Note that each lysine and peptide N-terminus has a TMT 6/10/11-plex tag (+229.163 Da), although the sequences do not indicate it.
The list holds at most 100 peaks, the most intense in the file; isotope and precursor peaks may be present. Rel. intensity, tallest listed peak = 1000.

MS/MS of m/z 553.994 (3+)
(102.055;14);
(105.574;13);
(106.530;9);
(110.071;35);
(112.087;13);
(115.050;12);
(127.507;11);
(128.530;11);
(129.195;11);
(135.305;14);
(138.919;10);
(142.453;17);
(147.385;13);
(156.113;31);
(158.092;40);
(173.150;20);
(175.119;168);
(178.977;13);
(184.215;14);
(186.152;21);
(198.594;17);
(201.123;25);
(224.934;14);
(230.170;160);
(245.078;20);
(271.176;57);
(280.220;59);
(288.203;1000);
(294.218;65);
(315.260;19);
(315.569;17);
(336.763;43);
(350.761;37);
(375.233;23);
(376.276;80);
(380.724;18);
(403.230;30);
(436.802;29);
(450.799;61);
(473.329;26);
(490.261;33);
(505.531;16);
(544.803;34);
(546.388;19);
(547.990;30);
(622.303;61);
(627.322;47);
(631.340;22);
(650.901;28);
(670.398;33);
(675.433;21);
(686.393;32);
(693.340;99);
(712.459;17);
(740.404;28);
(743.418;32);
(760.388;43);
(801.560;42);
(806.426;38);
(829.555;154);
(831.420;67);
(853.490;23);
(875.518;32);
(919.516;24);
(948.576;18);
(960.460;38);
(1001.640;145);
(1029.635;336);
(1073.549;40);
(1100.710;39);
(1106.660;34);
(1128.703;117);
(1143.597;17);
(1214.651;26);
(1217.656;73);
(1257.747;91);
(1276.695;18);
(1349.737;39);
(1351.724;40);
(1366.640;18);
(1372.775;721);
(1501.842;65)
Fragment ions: y2 = 288.203, b8 = 1372.775, b5 = 1029.635, y1 = 175.119, tag ion = 230.170, b3 = 829.555, a5 = 1001.640, b6 = 1128.703, b7 = 1257.747, y7 = 831.420, b1++ = 294.218, b4++ = 450.799, y2-NH3 = 271.176, y6 = 760.388, a3 = 801.560, y9 = 1073.549, y1-NH3 = 158.092, a6 = 1100.710, y8 = 960.460, b2++ = 350.761, precursor-H2O+++ = 547.990, y3 = 403.230, y5 = 631.340, internal ED = 245.078, E immonium = 102.055, R-NH3 immonium = 112.087
Plausible peptides:
  KLEAEVEDLR - 99%
Modifications: only the fixed ones; Elemental formula: C67[13C]8H128N16[15N]2O23; Explained intensity: 69%; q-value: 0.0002; Protein's organism: Canis lupus; Order not shown by the fragments: none

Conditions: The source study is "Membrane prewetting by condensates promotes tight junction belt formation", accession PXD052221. Sample from Canis lupus familiaris. Conditions of this sample: strain: MDCK-II. The digestion used trypsin. The mass spectrometer was Orbitrap Fusion Lumos.